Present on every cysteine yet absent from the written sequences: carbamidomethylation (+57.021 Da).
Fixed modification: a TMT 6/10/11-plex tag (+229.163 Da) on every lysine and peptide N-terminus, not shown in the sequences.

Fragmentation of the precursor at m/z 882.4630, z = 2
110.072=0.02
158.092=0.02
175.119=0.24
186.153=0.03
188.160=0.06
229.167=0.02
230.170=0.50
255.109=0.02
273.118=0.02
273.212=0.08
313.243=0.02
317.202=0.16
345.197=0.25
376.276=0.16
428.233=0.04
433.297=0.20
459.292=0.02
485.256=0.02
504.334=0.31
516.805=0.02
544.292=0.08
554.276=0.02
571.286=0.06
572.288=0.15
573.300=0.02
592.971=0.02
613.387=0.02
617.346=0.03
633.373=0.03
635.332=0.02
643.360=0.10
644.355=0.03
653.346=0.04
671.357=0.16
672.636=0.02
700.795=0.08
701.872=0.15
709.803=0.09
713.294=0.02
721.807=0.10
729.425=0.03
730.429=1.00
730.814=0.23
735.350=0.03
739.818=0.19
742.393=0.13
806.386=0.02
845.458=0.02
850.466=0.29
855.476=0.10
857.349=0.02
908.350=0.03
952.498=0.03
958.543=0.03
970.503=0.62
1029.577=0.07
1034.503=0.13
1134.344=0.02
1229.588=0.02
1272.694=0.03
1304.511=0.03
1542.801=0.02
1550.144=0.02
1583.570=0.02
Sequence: DM[Oxidation]GSVALDPEAGK
ID confidence: confident, 99%
Share of listed intensity explained: 67% | Bonds covered: 10 of 12 | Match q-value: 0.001 | Protein match: GPN-loop GTPase 1 (Gpn1, Q8VCE2) | Protein positions: 298-310 | Residues the ladder does not order: G3-V5
Fragment assignments:
y5 730.429
b8-CH4SO 970.503
intact tag 230.170
y3 504.334
precursor-CH4SO++ 850.466
b1 345.197
y2 433.297
b5-CH4SO 671.357
y1 376.276
a1 317.202
b4-CH4SO 572.288
b6-CH4SO 742.393
b8 1034.503
b7-CH4SO 855.476
y8 1029.577
b2-CH4SO 428.233
b5 735.350
y7 958.543
y4 633.373
y11 1272.694
b6 806.386
b3-CH4SO 485.256
y6 845.458

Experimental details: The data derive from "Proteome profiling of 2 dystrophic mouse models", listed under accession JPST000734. Source species: Mus musculus. The enzyme used for digestion was trypsin. Instrument: Q Exactive; fragmentation: HCD.